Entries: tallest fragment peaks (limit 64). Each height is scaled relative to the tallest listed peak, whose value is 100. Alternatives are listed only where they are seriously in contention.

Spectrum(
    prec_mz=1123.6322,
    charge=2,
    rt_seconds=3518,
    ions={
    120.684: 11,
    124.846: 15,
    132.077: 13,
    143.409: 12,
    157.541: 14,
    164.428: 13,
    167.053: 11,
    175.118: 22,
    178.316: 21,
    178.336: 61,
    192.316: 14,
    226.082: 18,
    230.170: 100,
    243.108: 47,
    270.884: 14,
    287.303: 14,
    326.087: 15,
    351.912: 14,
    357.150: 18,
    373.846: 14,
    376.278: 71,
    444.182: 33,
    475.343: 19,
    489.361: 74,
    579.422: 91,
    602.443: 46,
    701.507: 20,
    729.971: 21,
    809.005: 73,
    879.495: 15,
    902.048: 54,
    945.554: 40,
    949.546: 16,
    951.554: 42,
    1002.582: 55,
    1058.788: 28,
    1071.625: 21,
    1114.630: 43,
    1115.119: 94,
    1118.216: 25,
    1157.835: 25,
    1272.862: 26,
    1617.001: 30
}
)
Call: NQNSWGTGEDVK[+229.1629]VILK[+229.1629]
Posterior probability: 0.99
Calculated monoisotopic mass: 2245.2472 Da | Mass error: +1.2 ppm | Intensity explained: 64% | Source protein: Lamin-B1 (LMNB1, P20700) | Organism: Homo sapiens | Measured neutral mass: 2245.250 Da | Residues whose order the peaks leave open: N1-Q2, G6-T7, G8-E9
Labelled peaks: 230.170: whole tag; 1115.119: p-NH3++; 489.361: y2; 809.005: y11++; 376.278: y1; 1002.582: y14++; 902.048: y12++; 243.108: b2; 602.443: y3; 1114.630: p-H2O++; 945.554: y13++; 444.182: b4; 1617.001: y11; 1058.788: y5; 1272.862: y7; 1157.835: y6; 729.971: y9++; 701.507: y4; 226.082: b2-NH3; 357.150: b3

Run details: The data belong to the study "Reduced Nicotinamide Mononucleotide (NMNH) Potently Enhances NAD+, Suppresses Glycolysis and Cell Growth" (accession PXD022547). The sample under study is from Homo sapiens. Cleavage enzyme: trypsin. How were the spectra acquired? On Orbitrap Fusion Lumos, using HCD.